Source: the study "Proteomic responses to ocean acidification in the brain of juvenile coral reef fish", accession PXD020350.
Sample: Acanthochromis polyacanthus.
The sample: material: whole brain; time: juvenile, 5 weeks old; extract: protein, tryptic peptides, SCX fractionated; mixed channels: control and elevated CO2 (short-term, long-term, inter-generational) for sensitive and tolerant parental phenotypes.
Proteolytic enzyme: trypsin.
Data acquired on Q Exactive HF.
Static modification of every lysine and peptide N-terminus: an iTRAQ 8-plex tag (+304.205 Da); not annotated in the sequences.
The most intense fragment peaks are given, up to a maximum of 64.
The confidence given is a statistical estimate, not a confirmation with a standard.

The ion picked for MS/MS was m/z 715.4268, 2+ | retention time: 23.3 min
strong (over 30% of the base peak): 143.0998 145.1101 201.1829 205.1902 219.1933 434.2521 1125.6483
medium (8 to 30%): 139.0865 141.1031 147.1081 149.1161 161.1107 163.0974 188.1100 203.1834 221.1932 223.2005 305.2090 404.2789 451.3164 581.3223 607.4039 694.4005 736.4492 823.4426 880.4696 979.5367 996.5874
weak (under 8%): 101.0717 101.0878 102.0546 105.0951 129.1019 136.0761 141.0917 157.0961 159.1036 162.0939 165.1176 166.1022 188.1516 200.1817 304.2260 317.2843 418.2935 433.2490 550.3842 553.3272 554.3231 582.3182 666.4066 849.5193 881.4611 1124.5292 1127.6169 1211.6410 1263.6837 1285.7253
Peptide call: EFLEGVK 99%
Modifications: only the fixed ones | Share of listed intensity explained: 27% | Protein: Core histone macro-H2A (A0A3Q1GRN5) | Protein positions: 238-244 | Observed mass: 1428.839 Da | Residues the ladder does not order: none
Ion assignments:
* 102.0546 = imm(E)
* 305.2090 = tag ion
* 434.2521 = b1
* 451.3164 = y1
* 550.3842 = y2
* 553.3272 = a2
* 581.3223 = b2
* 607.4039 = y3
* 666.4066 = a3
* 694.4005 = b3
* 736.4492 = y4
* 823.4426 = b4
* 849.5193 = y5
* 880.4696 = b5
* 979.5367 = b6
* 996.5874 = y6